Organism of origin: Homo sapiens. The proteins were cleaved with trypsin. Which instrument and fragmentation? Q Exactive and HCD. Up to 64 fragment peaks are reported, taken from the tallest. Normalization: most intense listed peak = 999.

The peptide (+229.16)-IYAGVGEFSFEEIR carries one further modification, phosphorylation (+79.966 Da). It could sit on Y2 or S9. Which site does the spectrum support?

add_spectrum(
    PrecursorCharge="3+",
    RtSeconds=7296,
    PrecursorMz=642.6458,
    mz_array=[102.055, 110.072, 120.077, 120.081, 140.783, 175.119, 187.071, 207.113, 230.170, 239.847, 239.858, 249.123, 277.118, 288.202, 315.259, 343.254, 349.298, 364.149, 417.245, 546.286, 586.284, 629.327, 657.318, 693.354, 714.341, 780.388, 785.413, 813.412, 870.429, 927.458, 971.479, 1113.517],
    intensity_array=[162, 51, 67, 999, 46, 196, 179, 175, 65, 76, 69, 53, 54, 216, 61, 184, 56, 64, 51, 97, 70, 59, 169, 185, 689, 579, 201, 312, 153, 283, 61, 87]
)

Ion(s) b4 at 714.341, y6 at 780.388 and b5 at 813.412: match for Y2, no match for S9. The modification resides on Y2; written in full, (+229.16)-IY(+79.97)AGVGEFSFEEIR.

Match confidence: high
Explained peaks: 175.119: y1, 288.202: y2, 417.245: y3, 546.286: y4, 693.354: y5, 780.388: y6, 927.458: y7, 1113.517: y9, 343.254: b1, 586.284: b2, 657.318: b3, 714.341: b4, 813.412: b5, 870.429: b6, 315.259: a1, 629.327: a3, 785.413: a5, 187.071: internal GE, 249.123: internal EF-CO, 277.118: internal EF, 364.149: internal EFS, 102.055: E immonium, 120.081: F immonium, 230.170: intact tag